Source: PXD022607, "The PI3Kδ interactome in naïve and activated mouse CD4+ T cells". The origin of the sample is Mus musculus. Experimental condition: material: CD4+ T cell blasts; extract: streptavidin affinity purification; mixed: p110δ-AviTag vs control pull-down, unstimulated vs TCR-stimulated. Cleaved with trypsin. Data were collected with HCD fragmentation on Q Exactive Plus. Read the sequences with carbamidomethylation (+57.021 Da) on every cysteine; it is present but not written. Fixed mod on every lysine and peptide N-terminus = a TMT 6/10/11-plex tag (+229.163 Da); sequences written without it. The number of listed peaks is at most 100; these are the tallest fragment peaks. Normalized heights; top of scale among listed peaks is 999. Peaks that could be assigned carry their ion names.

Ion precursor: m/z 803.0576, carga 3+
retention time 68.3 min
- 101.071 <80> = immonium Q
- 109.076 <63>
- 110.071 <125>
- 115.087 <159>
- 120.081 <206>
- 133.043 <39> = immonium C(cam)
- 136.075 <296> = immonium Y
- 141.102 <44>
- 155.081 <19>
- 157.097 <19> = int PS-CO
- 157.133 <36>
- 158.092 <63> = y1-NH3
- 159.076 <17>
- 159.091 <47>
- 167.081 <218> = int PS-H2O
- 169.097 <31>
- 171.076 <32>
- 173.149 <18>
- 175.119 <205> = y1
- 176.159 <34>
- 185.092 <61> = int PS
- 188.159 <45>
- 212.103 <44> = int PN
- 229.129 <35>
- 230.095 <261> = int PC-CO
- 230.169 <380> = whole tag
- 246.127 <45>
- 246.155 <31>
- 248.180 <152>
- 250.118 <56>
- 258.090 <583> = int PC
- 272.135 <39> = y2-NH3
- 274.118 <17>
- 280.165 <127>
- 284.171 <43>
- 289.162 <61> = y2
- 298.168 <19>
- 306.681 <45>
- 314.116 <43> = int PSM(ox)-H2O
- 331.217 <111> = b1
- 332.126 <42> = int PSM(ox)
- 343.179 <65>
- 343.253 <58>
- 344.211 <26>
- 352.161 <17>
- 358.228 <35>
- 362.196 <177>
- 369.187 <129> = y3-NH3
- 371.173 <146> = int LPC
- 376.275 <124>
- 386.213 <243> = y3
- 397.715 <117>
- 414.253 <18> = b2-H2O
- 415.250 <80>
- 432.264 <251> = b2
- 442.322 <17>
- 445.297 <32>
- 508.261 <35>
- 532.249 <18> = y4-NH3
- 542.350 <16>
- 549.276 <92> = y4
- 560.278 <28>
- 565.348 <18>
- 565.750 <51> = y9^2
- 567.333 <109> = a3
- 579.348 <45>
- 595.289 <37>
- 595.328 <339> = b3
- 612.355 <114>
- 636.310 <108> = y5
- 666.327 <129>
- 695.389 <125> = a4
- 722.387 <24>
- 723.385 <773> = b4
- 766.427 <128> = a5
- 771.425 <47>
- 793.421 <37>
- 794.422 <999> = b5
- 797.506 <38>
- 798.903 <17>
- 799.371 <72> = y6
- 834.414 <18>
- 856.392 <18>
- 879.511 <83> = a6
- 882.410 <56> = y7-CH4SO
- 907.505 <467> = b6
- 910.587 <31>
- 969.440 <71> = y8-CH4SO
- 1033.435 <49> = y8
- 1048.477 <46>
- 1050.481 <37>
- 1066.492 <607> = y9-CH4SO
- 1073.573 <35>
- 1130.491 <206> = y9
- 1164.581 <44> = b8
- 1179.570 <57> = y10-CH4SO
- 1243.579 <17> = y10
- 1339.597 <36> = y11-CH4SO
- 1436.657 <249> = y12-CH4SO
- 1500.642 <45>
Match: TTYQALPCLPSM(ox)YSYPNR
Confidence in the match: 99%
Modifications: oxidation on M12 | Chemical formula: C104[13C]4H164N25[15N]O32S2 | Monoisotopic mass: 2406.1551 Da | Share of listed intensity explained: 73% | Cleavages seen: 15 of 17 | Protein match: Coatomer subunit alpha (Copa, Q8CIE6) | Residues: 968-985 | Order not shown by the fragments: P7-C8, S11-M12